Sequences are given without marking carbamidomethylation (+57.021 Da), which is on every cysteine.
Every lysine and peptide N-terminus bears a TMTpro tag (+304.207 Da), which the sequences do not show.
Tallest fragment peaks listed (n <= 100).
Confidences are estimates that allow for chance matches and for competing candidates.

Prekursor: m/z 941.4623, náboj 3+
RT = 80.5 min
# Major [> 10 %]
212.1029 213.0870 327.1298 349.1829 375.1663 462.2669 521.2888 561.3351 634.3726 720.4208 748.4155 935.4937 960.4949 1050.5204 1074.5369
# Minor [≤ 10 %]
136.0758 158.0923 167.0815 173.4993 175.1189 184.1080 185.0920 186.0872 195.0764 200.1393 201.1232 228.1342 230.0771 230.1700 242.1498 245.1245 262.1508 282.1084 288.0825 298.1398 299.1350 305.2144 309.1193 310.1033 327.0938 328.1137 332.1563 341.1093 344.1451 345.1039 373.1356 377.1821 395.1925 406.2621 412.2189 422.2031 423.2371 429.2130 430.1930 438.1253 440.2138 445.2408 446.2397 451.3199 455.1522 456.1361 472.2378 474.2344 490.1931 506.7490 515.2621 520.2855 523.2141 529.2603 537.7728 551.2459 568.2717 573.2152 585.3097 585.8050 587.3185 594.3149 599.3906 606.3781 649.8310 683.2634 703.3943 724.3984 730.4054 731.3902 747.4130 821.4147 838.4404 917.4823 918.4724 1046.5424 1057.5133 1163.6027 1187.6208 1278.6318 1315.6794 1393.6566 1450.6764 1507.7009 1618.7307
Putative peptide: TDLNPDNLQGGDDLDPNYVLSSR 0.99
Modified residues: only the fixed ones | Precursor mass error: -1.4 ppm | Bonds covered: 21 of 22 | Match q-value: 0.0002 | Protein match: Creatine kinase B-type (Ckb, P07335) | Organism: Rattus norvegicus | Residues whose order the peaks leave open: P5-D6
Fragment matches: y1 +R = 175.12, y2 +S = 262.15, y3 +S = 349.18, y4 +L = 462.27, y5 +V = 561.34, y6 +Y = 724.40, y7 +N = 838.44, y8 +P = 935.49, y9 +D = 1050.52, y10 +L = 1163.60, y11 +D = 1278.63, y12 +D = 1393.66, y13 +G = 1450.68, y14 +G = 1507.70, b1 +T = 406.26, b2 +D = 521.29, b3 +L = 634.37, b4 +N = 748.42, b6 +PD = 960.49, b7 +N = 1074.54, b8 +L = 1187.62, b9 +Q = 1315.68, y1-NH3 = 158.09, y2-NH3 = 245.12, y3-NH3 = 332.16, y4-NH3 = 445.24, y7-NH3 = 821.41, y8-H2O = 917.48, y8-NH3 = 918.47, y15-NH3 = 1618.73, b4-H2O = 730.41, b4-NH3 = 731.39, b7-NH3 = 1057.51, a3 = 606.38, a4 = 720.42, a7 = 1046.54, NP-CO internal = 184.11, PD-CO internal = 185.09, QG internal = 186.09, LN-CO internal = 200.14, LS internal = 201.12, NP internal = 212.10, PD internal = 213.09, LN internal = 228.13, DN internal = 230.08, LQ internal = 242.15, GDD internal = 288.08, NPD internal = 327.13, DDL internal = 344.15, GGDD internal = 345.10, PNY internal = 375.17, NYV internal = 377.18, DLNP internal = 440.21, PNYV internal = 474.23, DPNY internal = 490.19, PDNLQ internal = 568.27, PNYVL internal = 587.32, Imm-Y = 136.08, whole tag = 305.21

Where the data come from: The specimen is from Rattus norvegicus. Experimental condition: material: whole brain. For digestion, trypsin was used. The peptide ions were fragmented by HCD; the mass spectrometer was Orbitrap Fusion.